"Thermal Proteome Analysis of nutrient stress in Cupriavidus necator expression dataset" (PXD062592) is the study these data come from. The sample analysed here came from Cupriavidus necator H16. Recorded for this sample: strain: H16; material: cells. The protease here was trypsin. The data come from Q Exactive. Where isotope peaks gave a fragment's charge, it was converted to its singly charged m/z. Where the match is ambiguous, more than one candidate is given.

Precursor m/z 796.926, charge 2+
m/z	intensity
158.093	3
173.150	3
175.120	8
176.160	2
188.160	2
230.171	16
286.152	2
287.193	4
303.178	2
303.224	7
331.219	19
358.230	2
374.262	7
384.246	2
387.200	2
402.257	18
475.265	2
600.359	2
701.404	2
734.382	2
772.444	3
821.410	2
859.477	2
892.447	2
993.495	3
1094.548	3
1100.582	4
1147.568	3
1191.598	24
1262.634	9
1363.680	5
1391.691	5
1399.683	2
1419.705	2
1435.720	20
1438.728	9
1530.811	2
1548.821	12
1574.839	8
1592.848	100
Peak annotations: 158.093 (y1-NH3) | 175.120 (y1) | 230.171 (cleaved tag) | 286.152 (y3-NH3) | 303.178 (y3) | 303.224 (a1) | 331.219 (b1) | 374.262 (a2) | 384.246 (b2-H2O) | 387.200 (y4-NH3) | 402.257 (b2) | 475.265 (y5) | 600.359 (b4) | 701.404 (b5) | 734.382 (y8) | 772.444 (b6) | 821.410 (y9) | 859.477 (b7) | 892.447 (y10) | 993.495 (y11) | 1094.548 (y12) | 1100.582 (b10-H2O) | 1191.598 (y13) | 1262.634 (y14) | 1592.848 (precursor)
ID: [TMT6plex]-TAPTTASGTTATGAR
Match confidence: 99%
Other contenders: n/a
Modifications: a TMT 6/10/11-plex tag on the N-terminus
Formula: C62[13C]4H114N19[15N]O25
Taxon: Cupriavidus necator
Precursor neutral mass: 1591.837 Da
Termini: one end was not made by the enzyme